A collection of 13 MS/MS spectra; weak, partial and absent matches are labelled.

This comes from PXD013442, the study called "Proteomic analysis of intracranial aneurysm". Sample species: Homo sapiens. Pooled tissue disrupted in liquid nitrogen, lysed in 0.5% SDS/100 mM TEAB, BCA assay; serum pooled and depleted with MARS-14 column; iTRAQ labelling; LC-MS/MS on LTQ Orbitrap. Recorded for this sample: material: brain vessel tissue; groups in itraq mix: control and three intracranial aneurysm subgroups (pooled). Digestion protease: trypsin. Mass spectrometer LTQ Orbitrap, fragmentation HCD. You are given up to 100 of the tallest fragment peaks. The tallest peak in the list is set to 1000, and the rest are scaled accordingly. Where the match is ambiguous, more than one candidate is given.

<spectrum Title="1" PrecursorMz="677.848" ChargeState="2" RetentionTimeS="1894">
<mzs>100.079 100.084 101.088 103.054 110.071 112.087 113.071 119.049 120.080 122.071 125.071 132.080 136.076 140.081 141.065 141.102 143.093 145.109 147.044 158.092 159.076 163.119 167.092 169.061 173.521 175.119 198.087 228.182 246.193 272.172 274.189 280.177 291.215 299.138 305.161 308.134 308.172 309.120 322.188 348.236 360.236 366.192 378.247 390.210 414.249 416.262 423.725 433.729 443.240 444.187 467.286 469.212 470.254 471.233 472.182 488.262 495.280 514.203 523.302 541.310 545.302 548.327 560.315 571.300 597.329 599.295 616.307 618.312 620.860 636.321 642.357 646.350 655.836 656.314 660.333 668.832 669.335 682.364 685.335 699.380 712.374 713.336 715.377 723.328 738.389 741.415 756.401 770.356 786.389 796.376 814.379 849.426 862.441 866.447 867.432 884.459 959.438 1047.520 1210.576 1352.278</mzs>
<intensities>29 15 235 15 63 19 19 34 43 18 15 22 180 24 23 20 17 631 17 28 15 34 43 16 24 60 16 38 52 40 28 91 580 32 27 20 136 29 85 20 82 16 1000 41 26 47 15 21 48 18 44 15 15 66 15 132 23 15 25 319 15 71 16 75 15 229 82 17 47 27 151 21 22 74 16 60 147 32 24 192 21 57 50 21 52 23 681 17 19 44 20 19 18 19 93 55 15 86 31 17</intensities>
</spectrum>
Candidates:
1) [iTRAQ4plex]-YYQGGTYSK[iTRAQ4plex] (confident)
Molecular formula: C57[13C]6H91N13[15N]2O18 | Bond coverage: 8 of 8 | Source protein: Fibrinogen gamma chain (FGG, P02679) | Species: Homo sapiens | Precursor neutral mass: 1353.681 Da | Specificity: one end was not made by the enzyme | Order not fixed by the main ion series: none
Annotated peaks: y2 at 378.247 | y6 at 756.401 | intact tag at 145.109 | y1 at 291.215 | y3 at 541.310 | b3 at 599.295 | y5 at 699.380 | Imm-Y at 136.076 | y4 at 642.357 | parent-17^2+ at 669.335 | b1 at 308.172 | y7-17 at 867.432 | a1 at 280.177 | y8 at 1047.520 | y2-18 at 360.236 | a3 at 571.300 | b4 at 656.314 | b2 at 471.233 | b5 at 713.336 | y7 at 884.459 | y6-18 at 738.389 | a2 at 443.240 | b6-18 at 796.376 | y1-17 at 274.189 | y3-18 at 523.302 | internal-GT-18 at 141.065 | y7-18^2+ at 433.729 | b6 at 814.379 | a6 at 786.389 | y7-18 at 866.447 | b7-18 at 959.438 | internal-GT at 159.076

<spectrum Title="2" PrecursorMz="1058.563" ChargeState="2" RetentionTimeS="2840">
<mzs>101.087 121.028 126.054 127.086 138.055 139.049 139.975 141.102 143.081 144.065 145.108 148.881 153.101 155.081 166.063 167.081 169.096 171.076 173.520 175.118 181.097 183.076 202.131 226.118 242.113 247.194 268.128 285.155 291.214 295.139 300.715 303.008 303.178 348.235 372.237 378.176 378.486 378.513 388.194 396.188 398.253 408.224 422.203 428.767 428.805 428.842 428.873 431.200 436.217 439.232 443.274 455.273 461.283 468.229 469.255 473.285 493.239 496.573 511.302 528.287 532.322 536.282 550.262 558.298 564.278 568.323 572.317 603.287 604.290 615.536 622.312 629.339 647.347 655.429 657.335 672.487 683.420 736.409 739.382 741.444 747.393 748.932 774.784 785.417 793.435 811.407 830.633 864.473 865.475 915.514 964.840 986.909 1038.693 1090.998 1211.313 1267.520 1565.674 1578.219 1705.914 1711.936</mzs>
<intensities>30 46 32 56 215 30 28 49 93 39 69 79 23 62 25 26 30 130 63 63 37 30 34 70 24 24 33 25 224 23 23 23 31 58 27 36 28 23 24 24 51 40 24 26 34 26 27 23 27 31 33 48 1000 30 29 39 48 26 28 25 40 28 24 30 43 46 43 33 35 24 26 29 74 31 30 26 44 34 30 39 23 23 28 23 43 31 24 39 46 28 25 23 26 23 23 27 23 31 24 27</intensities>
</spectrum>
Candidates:
1) [iTRAQ4plex]-VGPP[Oxidation]GPAGAP[Oxidation]GPAGPLGEP[Oxidation]GK[iTRAQ4plex] (possible)
2) [iTRAQ4plex]-VGPP[Oxidation]GPAGAPGPAGP[Oxidation]LGEP[Oxidation]GK[iTRAQ4plex] (unlikely)
Precursor neutral mass: 2115.111 Da
Annotated peaks, assuming the first: y3 at 461.283 | y1 at 291.214 | y5 at 647.347 | internal-GPA at 226.118 | intact tag at 145.108 | y2 at 348.235 | b3 at 398.253 | internal-PP[Oxidation]GPAG at 493.239 | b5 at 568.323 | y4-18 at 572.317 | b8 at 793.435 | b9 at 864.473 | b7 at 736.409 | internal-GPP[Oxidation] at 268.128 | y3-18 at 443.274 | y5-18 at 629.339 | b4 at 511.302 | internal-PP[Oxidation]GPA at 436.217 | internal-GAP[Oxidation] at 242.113 | internal-P[Oxidation]GPAG at 396.188

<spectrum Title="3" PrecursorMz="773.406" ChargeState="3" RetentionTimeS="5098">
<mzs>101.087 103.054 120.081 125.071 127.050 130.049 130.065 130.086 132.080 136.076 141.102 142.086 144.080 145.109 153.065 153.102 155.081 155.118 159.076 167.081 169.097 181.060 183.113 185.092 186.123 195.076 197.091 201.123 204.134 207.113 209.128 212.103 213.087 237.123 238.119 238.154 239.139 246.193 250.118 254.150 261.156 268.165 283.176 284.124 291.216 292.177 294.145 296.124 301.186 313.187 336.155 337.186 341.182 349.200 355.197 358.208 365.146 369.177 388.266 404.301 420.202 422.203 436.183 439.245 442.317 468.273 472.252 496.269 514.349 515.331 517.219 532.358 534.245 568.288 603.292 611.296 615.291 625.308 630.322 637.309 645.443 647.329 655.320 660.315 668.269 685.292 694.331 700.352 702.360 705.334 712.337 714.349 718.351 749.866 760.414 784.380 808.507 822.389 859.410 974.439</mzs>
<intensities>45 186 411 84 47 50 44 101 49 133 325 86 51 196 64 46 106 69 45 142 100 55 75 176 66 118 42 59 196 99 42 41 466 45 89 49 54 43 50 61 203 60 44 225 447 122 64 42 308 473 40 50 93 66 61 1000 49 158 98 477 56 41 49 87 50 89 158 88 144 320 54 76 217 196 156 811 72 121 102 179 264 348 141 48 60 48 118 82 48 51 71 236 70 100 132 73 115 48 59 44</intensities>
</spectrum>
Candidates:
1) [iTRAQ4plex]-GFFDPNTEENLTYLQLK[iTRAQ4plex] as its M+1 isotope (probable)
Molecular formula: C101[13C]6H161N23[15N]2O32 | Bond coverage: 9 of 16 | Source protein: Desmoplakin (DSP, P15924) | Species: Homo sapiens | Precursor neutral mass: 2317.196 Da (M+1 peak) | Order not fixed by the main ion series: G1-F2, P5-N6, T7-T12
Annotated peaks: b4 at 611.296 | y2 at 404.301 | y1 at 291.216 | Imm-F at 120.081 | y3-17 at 515.331 | y4 at 645.443 | intact tag at 145.109 | y3-18 at 514.349 | Imm-Y at 136.076 | y5 at 808.507 | a3 at 468.273 | b3 at 496.269 | y3 at 532.358 | b2 at 349.200 | b6 at 822.389

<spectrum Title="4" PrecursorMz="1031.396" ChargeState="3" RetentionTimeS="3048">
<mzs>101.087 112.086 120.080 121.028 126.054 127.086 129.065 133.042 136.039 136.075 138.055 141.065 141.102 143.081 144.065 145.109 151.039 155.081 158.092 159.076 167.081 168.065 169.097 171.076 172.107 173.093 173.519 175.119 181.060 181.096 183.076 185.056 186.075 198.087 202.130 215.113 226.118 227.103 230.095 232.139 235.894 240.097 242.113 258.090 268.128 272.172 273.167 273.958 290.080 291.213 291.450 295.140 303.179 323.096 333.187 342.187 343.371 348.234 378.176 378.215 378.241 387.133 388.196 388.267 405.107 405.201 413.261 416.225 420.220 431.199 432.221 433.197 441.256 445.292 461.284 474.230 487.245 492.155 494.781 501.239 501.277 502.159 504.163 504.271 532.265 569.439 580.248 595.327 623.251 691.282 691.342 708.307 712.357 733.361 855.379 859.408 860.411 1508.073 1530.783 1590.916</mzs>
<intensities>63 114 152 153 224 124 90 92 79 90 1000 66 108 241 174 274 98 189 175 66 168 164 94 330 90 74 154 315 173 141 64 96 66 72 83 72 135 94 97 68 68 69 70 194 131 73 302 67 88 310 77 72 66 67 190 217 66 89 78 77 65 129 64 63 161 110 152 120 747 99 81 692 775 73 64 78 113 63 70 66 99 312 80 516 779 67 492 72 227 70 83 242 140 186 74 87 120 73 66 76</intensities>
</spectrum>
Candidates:
1) [iTRAQ4plex]-QC[Carbamidomethyl]VPTEPC[Carbamidomethyl]EDAEDDC[Carbamidomethyl]GN[Deamidated]DFQC[Carbamidomethyl]STGR (possible)
2) [iTRAQ4plex]-QC[Carbamidomethyl]VPTEPC[Carbamidomethyl]EDAEDDC[Carbamidomethyl]GNDFQC[Carbamidomethyl]STGR as its M+1 isotope (possible)
Source protein: Complement component C9 (C9, P02748) | Species: Homo sapiens | Precursor neutral mass: 3091.166 Da
Annotated peaks, assuming the first: b3 at 532.265 | y4 at 420.220 | b2 at 433.197 | a3 at 504.271 | y5 at 580.248 | y1 at 175.119 | internal-PC[Carbamidomethyl]ED at 502.159 | b1 at 273.167 | intact tag at 145.109 | y6 at 708.307 | y3 at 333.187 | y1-17 at 158.092 | internal-C[Carbamidomethyl]ED at 405.107 | Imm-F at 120.080 | b5-18 at 712.357 | internal-EPC[Carbamidomethyl] at 387.133 | Imm-R-17 at 112.086 | a2 at 405.201 | Imm-C(cam) at 133.042 | b6 at 859.408 | y7 at 855.379 | y2-17 at 215.113 | y6-17 at 691.282 | y2 at 232.139

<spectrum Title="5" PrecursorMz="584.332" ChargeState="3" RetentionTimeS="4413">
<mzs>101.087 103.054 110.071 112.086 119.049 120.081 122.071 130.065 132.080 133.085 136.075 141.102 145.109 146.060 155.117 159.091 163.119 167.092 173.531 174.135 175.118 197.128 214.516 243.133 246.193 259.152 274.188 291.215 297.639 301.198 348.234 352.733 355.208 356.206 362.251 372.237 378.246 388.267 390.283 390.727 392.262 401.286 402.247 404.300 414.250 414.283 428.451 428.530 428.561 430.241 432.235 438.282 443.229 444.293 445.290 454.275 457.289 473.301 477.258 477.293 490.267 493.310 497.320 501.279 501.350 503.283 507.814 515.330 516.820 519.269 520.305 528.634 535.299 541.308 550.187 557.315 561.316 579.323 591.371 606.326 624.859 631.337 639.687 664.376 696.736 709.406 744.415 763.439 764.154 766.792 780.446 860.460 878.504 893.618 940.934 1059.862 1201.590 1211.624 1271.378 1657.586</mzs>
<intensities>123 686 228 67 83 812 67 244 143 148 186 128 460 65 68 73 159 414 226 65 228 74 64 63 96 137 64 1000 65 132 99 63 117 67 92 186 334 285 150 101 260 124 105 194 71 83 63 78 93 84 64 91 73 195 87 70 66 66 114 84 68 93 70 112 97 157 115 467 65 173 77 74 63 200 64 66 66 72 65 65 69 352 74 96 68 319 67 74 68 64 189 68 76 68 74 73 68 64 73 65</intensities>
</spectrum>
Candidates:
1) [iTRAQ4plex]-NLMQLNLAH[Carbamidomethyl]NILR (probable)
Molecular formula: C73[13C]3H131N24[15N]O20S | Bond coverage: 10 of 12 | Source protein: Prolargin (PRELP, P51888) | Species: Homo sapiens | Precursor neutral mass: 1749.974 Da | Order not fixed by the main ion series: N6-L7
Annotated peaks: y4 at 515.330 | intact tag at 145.109 | b4 at 631.337 | y5 at 709.406 | y1 at 175.118 | Imm-H at 110.071 | y6 at 780.446 | b2 at 372.237 | b3 at 503.283 | b1 at 259.152 | y3 at 401.286 | y5^2+ at 355.208 | y6^2+ at 390.727 | y4-18 at 497.320 | y10^2+ at 624.859 | Imm-R-17 at 112.086 | b5 at 744.415

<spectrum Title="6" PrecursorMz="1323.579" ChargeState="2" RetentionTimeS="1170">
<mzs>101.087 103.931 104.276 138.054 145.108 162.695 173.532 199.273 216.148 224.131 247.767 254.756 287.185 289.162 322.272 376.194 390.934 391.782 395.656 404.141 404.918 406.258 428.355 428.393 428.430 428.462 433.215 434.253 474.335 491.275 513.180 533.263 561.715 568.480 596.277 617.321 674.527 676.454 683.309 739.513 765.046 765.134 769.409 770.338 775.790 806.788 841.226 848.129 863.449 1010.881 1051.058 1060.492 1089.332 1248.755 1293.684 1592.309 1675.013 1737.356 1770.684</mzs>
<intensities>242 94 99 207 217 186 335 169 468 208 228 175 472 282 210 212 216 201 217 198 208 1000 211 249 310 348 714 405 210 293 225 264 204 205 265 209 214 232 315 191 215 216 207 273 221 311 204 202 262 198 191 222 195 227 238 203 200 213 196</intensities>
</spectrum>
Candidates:
1) [iTRAQ4plex]-AAFGGSGGRGSSSGGGYSSGSSSYGSGGR as its M+1 isotope (probable)
Molecular formula: C103[13C]3H161N36[15N]O43 | Bond coverage: 10 of 28 | Source protein: Keratin, type II cytoskeletal 2 epidermal (KRT2, P35908) | Species: Homo sapiens | Precursor neutral mass: 2645.143 Da (M+1 peak) | Order not fixed by the main ion series: G5-S21, G27-R29
Annotated peaks: a3 at 406.258 | y5 at 433.215 | b2 at 287.185 | b1 at 216.148 | b3 at 434.253 | y7 at 683.309 | b4 at 491.275 | y3 at 289.162 | y8 at 770.338 | y6 at 596.277 | intact tag at 145.108 | y4 at 376.194 | b6-18 at 617.321

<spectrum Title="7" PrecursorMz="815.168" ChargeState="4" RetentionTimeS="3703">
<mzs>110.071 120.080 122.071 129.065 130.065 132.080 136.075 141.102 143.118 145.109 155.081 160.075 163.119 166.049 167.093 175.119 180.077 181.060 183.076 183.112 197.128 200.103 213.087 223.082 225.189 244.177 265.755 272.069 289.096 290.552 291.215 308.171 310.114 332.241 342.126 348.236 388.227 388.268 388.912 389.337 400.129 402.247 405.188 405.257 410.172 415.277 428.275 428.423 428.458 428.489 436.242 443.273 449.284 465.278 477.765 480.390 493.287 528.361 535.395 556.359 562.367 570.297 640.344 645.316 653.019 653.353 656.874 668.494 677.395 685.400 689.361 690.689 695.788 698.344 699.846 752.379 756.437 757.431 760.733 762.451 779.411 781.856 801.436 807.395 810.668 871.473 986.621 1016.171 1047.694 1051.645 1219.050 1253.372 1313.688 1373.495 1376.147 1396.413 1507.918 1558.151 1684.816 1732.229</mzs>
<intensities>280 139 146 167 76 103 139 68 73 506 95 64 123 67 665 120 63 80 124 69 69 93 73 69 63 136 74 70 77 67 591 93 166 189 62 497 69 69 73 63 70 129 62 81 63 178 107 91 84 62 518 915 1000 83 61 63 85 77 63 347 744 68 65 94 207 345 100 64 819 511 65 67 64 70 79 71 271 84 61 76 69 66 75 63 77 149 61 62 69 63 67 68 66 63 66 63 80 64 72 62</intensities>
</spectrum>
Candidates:
1) [iTRAQ4plex]-VAQLEAQC[Carbamidomethyl]QEPC[Carbamidomethyl]K[iTRAQ4plex]DTVQIH[Carbamidomethyl]DITGK[iTRAQ4plex] (likely)
Precursor neutral mass: 3256.643 Da
Annotated peaks: y3 at 449.284 | b3 at 443.273 | y5 at 677.395 | y4 at 562.367 | y1 at 291.215 | y6^2+ at 436.242 | b5 at 685.400 | intact tag at 145.109 | y2 at 348.236 | b4 at 556.359 | y14^3+ M+1 at 653.353 | Imm-H at 110.071 | b6 at 756.437 | y14^3+ at 653.019 | a3 at 415.277 | internal-H[Carbamidomethyl]D at 310.114 | y6 at 871.473 | b1 at 244.177 | y10^2+ at 656.874 | internal-PC[Carbamidomethyl]K[iTRAQ4plex]D at 645.316 | internal-IH[Carbamidomethyl] at 308.171 | internal-AQ at 200.103 | parent-18^4+ at 810.668 | a4 at 528.361 | internal-QC[Carbamidomethyl] at 289.096

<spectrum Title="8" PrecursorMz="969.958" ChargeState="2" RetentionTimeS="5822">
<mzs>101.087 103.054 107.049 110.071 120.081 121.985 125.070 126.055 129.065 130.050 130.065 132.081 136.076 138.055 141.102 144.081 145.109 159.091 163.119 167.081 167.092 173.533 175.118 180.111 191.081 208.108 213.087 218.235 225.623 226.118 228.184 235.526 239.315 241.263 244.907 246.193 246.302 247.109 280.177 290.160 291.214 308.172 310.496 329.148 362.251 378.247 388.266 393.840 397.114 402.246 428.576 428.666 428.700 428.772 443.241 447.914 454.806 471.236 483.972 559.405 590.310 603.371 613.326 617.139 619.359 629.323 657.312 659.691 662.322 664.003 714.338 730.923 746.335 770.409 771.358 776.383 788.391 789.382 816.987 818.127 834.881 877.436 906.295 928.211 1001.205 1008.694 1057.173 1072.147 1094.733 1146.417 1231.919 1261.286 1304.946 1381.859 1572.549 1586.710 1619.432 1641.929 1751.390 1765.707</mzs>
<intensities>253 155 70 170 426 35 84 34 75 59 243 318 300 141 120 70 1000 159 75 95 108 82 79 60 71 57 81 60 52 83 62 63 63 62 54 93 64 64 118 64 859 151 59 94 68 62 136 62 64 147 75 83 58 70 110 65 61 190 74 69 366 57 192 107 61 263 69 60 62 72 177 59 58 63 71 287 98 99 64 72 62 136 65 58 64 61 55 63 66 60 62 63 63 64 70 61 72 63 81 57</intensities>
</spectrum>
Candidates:
1) [iTRAQ4plex]-YYWGGQYTWD[Dehydrated]MAK[iTRAQ4plex] (probable)
Molecular formula: C88[13C]6H123N19[15N]2O22S | Bond coverage: 10 of 12 | Source protein: Fibrinogen beta chain (FGB, P02675) | Species: Homo sapiens | Precursor neutral mass: 1937.901 Da | Order not fixed by the main ion series: Q6-Y7, D10-M11
Annotated peaks: intact tag at 145.109 | y1 at 291.214 | y4 at 590.310 | Imm-Y at 136.076 | y5 at 776.383 | a3 at 629.323 | b2 at 471.236 | b4 at 714.338 | Imm-W at 159.091 | b1 at 308.172 | y6 at 877.436 | a1 at 280.177 | a2 at 443.241 | b5 at 771.358 | b3 at 657.312 | y2 at 362.251

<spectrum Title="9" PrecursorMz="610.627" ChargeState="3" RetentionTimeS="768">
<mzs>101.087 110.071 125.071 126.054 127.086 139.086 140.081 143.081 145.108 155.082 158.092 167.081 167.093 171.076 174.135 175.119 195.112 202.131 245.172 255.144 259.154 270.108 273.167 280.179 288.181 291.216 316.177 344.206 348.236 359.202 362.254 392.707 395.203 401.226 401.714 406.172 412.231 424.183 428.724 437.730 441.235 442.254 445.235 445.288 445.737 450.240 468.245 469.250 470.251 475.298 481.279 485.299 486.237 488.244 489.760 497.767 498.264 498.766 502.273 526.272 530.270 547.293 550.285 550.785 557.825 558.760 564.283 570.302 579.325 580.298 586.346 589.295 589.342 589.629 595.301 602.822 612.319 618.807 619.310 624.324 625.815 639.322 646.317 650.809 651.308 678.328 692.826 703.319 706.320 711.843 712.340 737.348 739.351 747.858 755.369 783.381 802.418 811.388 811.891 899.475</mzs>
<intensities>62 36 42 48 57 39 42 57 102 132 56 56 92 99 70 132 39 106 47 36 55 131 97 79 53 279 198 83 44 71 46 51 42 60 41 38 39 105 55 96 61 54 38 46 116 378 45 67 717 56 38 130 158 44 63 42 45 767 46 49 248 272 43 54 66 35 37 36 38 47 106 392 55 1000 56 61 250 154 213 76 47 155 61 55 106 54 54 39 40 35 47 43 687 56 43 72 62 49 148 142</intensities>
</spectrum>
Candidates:
1) [iTRAQ4plex]-GAAGEP[Oxidation]GRDGVP[Oxidation]GGP[Oxidation]GMR (unlikely)
2) [iTRAQ4plex]-GAAGEP[Oxidation]GRDGVP[Oxidation]GGPGM[Oxidation]R (unlikely)
3) [iTRAQ4plex]-GAAGEP[Oxidation]GRDGVPGGP[Oxidation]GM[Oxidation]R (unlikely)
Precursor neutral mass: 1828.859 Da
Annotated peaks, assuming the first: b5 at 530.270 | b9^2+ at 486.237 | y1 at 175.119 | b1 at 202.131 | intact tag at 145.108 | b2 at 273.167 | b3 at 344.206 | a1 at 174.135 | b4 at 401.226 | y1-17 at 158.092 | b8^2+ at 428.724 | y13^2+ at 650.809 | a2 at 245.172 | a5 at 502.273 | y14-18^2+ at 706.320 | y7 at 703.319 | b11^2+ at 564.283

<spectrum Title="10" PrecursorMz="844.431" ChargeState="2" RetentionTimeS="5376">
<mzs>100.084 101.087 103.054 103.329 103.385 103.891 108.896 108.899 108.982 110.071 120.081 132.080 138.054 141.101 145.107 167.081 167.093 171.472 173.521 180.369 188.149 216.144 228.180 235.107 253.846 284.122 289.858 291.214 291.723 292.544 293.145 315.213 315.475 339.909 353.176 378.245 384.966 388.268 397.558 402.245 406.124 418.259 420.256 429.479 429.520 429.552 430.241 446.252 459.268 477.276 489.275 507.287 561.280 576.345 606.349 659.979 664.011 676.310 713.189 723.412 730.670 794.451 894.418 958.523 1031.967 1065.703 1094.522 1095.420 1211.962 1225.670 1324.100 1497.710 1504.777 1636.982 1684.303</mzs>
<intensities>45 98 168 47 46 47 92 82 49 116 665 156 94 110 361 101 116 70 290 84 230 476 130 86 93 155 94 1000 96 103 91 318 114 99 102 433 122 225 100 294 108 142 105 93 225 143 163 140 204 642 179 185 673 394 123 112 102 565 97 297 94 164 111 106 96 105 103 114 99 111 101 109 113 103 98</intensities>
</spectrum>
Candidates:
1) [iTRAQ4plex]-AVMDDFAAFVE[Carbamidomethyl]K[iTRAQ4plex] (likely)
Precursor neutral mass: 1686.847 Da
Annotated peaks: y1 at 291.214 | b4 at 561.280 | Imm-F at 120.081 | y2 at 477.276 | b5 at 676.310 | b1 at 216.144 | y3 at 576.345 | intact tag at 145.107 | b2 at 315.213 | y4 at 723.412 | a1 at 188.149 | y2-18 at 459.268 | y5 at 794.451 | a3 at 418.259 | b3 at 446.252 | b7 at 894.418

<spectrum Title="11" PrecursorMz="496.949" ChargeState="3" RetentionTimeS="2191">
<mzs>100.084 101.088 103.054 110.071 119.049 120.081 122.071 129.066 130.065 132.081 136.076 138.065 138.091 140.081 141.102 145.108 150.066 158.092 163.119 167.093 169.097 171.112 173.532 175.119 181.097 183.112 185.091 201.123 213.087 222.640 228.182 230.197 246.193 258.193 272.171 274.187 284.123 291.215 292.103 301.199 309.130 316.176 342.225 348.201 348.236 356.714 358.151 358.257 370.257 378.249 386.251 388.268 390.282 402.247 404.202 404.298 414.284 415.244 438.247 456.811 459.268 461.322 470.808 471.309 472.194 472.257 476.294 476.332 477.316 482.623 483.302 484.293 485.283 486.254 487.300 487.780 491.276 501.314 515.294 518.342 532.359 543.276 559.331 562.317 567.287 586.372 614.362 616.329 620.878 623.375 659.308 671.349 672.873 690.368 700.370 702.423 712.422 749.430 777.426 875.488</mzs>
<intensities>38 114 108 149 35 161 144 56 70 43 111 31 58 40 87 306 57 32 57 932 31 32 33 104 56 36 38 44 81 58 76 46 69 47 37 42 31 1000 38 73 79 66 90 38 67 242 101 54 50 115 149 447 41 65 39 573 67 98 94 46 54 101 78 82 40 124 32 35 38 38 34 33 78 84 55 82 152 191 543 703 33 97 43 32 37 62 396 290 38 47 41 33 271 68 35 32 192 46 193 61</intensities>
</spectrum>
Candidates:
1) [iTRAQ4plex]-IGAEVYH[Carbamidomethyl]NLK[iTRAQ4plex] (probable)
Molecular formula: C62[13C]6H109N17[15N]2O18 | Bond coverage: 8 of 9 | Source protein: Alpha-enolase (ENO1, P06733) | Species: Homo sapiens | Precursor neutral mass: 1487.825 Da | Order not fixed by the main ion series: G2-A3
Annotated peaks: y1 at 291.215 | y3 at 518.342 | y2 at 404.298 | b4 at 515.294 | b5 at 614.362 | intact tag at 145.108 | y9^2+ at 616.329 | y4^2+ at 356.714 | b6 at 777.426 | y4 at 712.422 | y3-17 at 501.314 | parent-17^3+ at 491.276 | b3 at 386.251 | Imm-H at 110.071 | Imm-Y at 136.076 | internal-YH[Carbamidomethyl] at 358.151 | b8^2+ at 543.276 | y5^2+ at 438.247 | b7^2+ at 486.254 | y6^2+ at 487.780 | internal-H[Carbamidomethyl]N at 309.130 | y5 at 875.488 | internal-GA at 129.066 | a4 at 487.300 | a3 at 358.257 | b1 at 258.193 | a1 at 230.197 | a6 at 749.430 | y1-17 at 274.187 | internal-YH[Carbamidomethyl]N at 472.194 | y4-17^2+ at 348.201

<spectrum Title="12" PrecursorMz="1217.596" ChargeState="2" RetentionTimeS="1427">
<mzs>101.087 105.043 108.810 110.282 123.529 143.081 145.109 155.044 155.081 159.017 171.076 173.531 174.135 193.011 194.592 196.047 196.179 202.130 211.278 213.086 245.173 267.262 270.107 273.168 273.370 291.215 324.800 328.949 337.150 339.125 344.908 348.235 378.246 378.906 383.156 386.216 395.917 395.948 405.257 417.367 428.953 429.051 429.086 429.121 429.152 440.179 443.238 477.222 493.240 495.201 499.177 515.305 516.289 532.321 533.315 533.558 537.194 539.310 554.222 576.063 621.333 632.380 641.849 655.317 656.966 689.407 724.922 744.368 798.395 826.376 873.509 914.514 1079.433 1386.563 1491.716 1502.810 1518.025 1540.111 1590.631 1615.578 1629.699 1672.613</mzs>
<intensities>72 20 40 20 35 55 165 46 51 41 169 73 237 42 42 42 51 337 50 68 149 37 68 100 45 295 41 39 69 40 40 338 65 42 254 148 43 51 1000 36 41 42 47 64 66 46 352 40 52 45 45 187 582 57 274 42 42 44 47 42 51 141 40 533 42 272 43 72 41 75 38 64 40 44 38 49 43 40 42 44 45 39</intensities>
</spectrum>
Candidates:
1) [iTRAQ4plex]-GAP[Oxidation]GPDGNNGAQGPP[Oxidation]GPQGVQGGK[iTRAQ4plex] (likely)
Precursor neutral mass: 2433.177 Da
Annotated peaks: y3 at 405.257 | y4-17 at 516.289 | b6 at 655.317 | b4 at 443.238 | y2 at 348.235 | b1 at 202.130 | y1 at 291.215 | y4 at 533.315 | y6 at 689.407 | internal-P[Oxidation]GPD at 383.156 | a1 at 174.135 | y4-18 at 515.305 | internal-P[Oxidation]G at 171.076 | intact tag at 145.109 | a2 at 245.173 | b3 at 386.216 | y5 at 632.380 | b2 at 273.168 | b8 at 826.376 | internal-GPD at 270.107 | internal-PD at 213.086 | y8 at 914.514 | internal-P[Oxidation]G-28 at 143.081 | internal-PP[Oxidation]GPQ at 493.240 | internal-GP at 155.081 | internal-P[Oxidation]GPDGN at 554.222 | internal-P[Oxidation]GPDG at 440.179

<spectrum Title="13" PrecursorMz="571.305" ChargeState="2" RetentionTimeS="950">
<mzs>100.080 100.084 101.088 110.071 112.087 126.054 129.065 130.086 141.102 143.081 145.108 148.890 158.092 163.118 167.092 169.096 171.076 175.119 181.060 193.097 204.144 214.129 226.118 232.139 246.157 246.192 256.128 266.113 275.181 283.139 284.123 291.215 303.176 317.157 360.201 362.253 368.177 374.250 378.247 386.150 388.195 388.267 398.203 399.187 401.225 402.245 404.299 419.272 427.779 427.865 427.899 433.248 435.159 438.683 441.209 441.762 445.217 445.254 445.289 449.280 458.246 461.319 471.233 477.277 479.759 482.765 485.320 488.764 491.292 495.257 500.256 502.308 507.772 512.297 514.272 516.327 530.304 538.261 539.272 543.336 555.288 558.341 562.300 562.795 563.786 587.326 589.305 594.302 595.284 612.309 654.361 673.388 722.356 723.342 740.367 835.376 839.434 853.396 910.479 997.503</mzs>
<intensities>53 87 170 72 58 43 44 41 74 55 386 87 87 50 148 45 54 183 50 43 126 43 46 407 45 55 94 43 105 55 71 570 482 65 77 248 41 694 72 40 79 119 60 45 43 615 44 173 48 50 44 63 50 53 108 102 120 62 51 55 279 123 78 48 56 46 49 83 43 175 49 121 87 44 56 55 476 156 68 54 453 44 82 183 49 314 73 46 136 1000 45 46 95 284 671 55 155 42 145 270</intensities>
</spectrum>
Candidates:
1) [iTRAQ4plex]-SAVQGPPE[Carbamidomethyl]R (likely)
Precursor neutral mass: 1140.595 Da
Annotated peaks: y5 at 612.309 | a3 at 374.250 | y6 at 740.367 | b3 at 402.245 | b2 at 303.176 | b4 at 530.304 | y4 at 555.288 | b1 at 232.139 | intact tag at 145.108 | b5 at 587.326 | y6-17 at 723.342 | parent-17^2+ at 562.795 | y1 at 175.119 | y4-17 at 538.261 | y7 at 839.434 | y8 at 910.479 | y5-17 at 595.284 | a1 at 204.144 | a4 at 502.308 | y3-17 at 441.209 | a2 at 275.181 | y6-18 at 722.356 | internal-PE[Carbamidomethyl]-28 at 256.128 | y1-17 at 158.092 | parent-18^2+ at 562.300 | internal-PE[Carbamidomethyl] at 284.123 | Imm-R-17 at 112.087 | internal-QGP at 283.139 | y5-18 at 594.302 | b4-18 at 512.297 | internal-PE[Carbamidomethyl]-18 at 266.113